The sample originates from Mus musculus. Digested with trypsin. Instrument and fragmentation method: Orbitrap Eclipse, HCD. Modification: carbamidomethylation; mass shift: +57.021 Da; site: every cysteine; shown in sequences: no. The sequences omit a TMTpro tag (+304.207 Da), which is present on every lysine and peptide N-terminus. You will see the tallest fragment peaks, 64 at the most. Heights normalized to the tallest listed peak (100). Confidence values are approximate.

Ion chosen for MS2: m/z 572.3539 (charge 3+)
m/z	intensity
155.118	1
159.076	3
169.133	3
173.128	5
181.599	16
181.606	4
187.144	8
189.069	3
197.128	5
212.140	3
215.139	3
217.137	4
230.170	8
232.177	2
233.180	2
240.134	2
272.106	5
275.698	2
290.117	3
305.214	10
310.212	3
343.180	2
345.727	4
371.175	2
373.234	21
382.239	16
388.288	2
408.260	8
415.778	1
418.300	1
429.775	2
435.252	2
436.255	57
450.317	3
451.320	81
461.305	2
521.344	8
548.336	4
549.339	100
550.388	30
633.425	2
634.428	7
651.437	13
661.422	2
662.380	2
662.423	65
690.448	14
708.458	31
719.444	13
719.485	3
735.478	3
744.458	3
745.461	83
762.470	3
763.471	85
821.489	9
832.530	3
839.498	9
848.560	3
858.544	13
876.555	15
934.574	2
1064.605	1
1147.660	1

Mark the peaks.
159.076 = int GT, 187.144 = int IT-CO, 189.069 = int MG, 197.128 = int IT-H2O, 215.139 = int IT, 272.106 = int MGT-H2O, 275.698 = y2++, 290.117 = int MGT, 305.214 = tag ion, 345.727 = y4-H2O++, 408.260 = a1+, 436.255 = b1+, 451.320 = y1+, 521.344 = a2+, 549.339 = b2+, 550.388 = y2+, 633.425 = y3-H2O+, 634.428 = a3+, 651.437 = y3+, 662.423 = b3+, 690.448 = y4-H2O+, 708.458 = y4+, 735.478 = a4+, 745.461 = b4-H2O+, 763.471 = b4+, 821.489 = y5-H2O+, 839.498 = y5+, 848.560 = a5+, 858.544 = b5-H2O+, 876.555 = b5+, 934.574 = y6-H2O+, 1147.660 = b8-H2O+

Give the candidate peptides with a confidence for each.
MLITIMGTVK (firm)

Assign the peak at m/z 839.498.
The signal at m/z 839.498 is annotated y5+: the last 5 residues (MGTVK), charge 1+.

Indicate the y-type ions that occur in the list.
y1, y2, y3, y4 and y5.